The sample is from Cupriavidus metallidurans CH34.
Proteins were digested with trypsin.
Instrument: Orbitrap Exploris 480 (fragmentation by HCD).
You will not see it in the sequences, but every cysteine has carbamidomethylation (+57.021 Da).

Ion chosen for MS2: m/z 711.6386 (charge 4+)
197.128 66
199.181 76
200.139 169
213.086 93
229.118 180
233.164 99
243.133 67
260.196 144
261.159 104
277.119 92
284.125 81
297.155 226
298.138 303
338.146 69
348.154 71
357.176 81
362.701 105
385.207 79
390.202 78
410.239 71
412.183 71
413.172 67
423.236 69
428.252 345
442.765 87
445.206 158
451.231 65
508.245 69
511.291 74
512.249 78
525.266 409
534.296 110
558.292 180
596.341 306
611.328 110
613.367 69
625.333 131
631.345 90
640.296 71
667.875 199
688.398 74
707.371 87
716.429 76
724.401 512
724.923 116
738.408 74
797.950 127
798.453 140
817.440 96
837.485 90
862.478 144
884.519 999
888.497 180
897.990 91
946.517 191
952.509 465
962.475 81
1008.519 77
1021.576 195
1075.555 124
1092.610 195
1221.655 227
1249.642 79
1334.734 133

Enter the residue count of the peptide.
It contains 26 residues.

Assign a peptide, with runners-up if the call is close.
{"AKLDPAQLDPAEFLIEAHPASQQLLK": 0.99}

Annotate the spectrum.
b2 200.139
int DP 213.086
int LD 229.118
int FL-CO 233.164
int IE 243.133
y2 260.196
int FL 261.159
int EF 277.119
int DPA 284.125
int PAQ 297.155
int PAE 298.138
int EAH 338.146
int AEF 348.154
int QLD 357.176
b7^2 362.701
int EFL 390.202
b4-H2O 410.239
int DPAQ 412.183
b4 428.252
y8^2 442.765
int PAEF 445.206
int IEAH 451.231
y9^2 511.291
int PASQQ 512.249
int PAQLD 525.266
int PAEFL 558.292
b6 596.341
y11^2 611.328
b12^2 625.333
y17^3 631.345
y12^2 667.875
y6 716.429
b7 724.401
y14^2 797.950
y14^2+i 798.453
b8 837.485
y15^2 862.478
y8 884.519
y16^2 897.990
y17^2 946.517
b9 952.509
y9 1021.576
y10 1092.610
y11 1221.655
b12 1249.642
y12 1334.734

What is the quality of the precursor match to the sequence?
The theoretical value, m/z 711.6380, yields a relative error of +0.8 ppm.

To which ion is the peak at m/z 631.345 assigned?
m/z 631.345: y17^3, the last 17 residues (PAEFLIEAHPASQQLLK), charge 3+.